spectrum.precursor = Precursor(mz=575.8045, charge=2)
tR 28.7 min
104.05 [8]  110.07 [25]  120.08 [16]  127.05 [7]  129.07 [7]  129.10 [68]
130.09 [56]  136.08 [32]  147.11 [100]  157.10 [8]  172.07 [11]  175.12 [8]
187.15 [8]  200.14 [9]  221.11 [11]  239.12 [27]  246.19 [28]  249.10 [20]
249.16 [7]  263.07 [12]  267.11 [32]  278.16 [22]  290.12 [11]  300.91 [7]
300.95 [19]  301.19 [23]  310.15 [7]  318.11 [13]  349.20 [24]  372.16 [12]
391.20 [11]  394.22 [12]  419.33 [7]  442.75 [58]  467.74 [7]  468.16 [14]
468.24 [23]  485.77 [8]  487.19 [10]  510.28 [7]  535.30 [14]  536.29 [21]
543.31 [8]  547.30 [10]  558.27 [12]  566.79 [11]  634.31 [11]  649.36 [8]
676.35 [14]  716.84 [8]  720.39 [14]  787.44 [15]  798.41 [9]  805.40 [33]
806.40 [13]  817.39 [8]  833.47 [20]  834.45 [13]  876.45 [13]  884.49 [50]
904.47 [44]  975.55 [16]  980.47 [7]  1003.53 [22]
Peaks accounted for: 442.75 (y8++) | 884.49 (y8) | 267.11 (b2) | 239.12 (a2) | 110.07 (imm(H)) | 249.10 (b2-H2O) | 787.44 (y7) | 394.22 (y7++) | 566.79 (prec-H2O++) | 175.12 (y1)
Likeliest peptide: EHPPLVSESR - probable, 90%
Modified residues: none
Precursor mass error: +14.4 ppm
Explained intensity: 22%
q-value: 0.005
Source protein: ABC transporter permease (CKN69_11395, A0A2R8A0Z6)
Protein's organism: Carnobacterium divergens
Precursor neutral mass: 1149.594 Da
Order not fixed by the main ion series: E1-H2, P4-S9

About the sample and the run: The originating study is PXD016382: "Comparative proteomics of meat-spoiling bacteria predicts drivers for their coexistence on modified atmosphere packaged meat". The sample: material: bacterial cells; medium: meat simulation medium; time: exponential growth phase. The digest was prepared with trypsin. Measured on Q Exactive HF-X (HCD).